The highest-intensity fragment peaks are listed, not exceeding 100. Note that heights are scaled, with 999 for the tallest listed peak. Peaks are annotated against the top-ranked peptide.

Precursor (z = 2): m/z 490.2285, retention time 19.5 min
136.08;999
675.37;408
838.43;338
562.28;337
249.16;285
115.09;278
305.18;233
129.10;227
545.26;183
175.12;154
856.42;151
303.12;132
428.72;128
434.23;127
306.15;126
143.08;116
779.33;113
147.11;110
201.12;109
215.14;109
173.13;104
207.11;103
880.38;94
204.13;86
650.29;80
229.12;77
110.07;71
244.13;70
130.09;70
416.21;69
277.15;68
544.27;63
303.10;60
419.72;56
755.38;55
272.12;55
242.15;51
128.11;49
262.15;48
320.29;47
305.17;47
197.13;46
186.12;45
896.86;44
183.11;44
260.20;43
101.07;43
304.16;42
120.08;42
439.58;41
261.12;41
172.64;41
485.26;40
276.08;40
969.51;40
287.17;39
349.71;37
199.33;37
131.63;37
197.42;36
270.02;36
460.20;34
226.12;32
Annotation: 175.12 is y1 +R; 650.29 is y4 +QEW(diox); 779.33 is y5 +E; 880.38 is y6 +T; 201.12 is b2 +VT; 183.11 is b2-H2O; 173.13 is a2; 101.07 is Q immonium
Likeliest peptide: VTEQEW(diox)R [weak, 40%]

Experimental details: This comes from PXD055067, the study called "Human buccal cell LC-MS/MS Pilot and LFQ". This one is from Homo sapiens. Sample details: material: buccal epithelial cells; clinical group: schizophrenia. Digestion protease: trypsin. Spectra were acquired by HCD fragmentation; the instrument was Q Exactive HF-X.